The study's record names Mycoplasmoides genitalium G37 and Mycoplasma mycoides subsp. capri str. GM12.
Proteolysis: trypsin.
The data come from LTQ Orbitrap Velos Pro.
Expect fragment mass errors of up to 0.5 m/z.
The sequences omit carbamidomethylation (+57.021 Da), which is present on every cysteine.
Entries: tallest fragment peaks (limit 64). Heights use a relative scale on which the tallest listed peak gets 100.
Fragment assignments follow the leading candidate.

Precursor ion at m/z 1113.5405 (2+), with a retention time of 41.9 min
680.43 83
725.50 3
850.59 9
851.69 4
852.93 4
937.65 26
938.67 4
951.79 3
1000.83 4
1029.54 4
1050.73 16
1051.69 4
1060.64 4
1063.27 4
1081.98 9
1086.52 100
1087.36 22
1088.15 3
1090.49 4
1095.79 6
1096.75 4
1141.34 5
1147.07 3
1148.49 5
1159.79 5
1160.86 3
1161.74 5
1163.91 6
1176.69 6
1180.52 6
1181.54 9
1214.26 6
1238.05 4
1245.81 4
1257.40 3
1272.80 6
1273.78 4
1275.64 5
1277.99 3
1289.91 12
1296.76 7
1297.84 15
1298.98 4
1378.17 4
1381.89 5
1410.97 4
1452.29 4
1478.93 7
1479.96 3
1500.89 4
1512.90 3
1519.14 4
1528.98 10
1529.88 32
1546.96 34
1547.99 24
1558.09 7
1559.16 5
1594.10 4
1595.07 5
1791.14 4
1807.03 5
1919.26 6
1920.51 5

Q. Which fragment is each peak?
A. 680.43 [y5]; 850.59 [y7]; 851.69 [y7 M+1]; 937.65 [y8]; 938.67 [y8 M+1]; 1050.73 [y9]; 1051.69 [y9 M+1]; 1159.79 [b10-NH3]; 1160.86 [b10-NH3 M+1]; 1163.91 [y10]; 1176.69 [b10]; 1272.80 [b11-NH3]; 1273.78 [b11-NH3 M+1]; 1289.91 [b11]; 1478.93 [y13]; 1479.96 [y13 M+1]; 1528.98 [b14-H2O]; 1529.88 [b14-NH3]; 1546.96 [b14]; 1547.99 [b14 M+1]; 1807.03 [b16]

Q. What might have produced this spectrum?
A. IEENFDSNNLLSGIPYICK
Match probability: 99%
Lower-ranked matches: -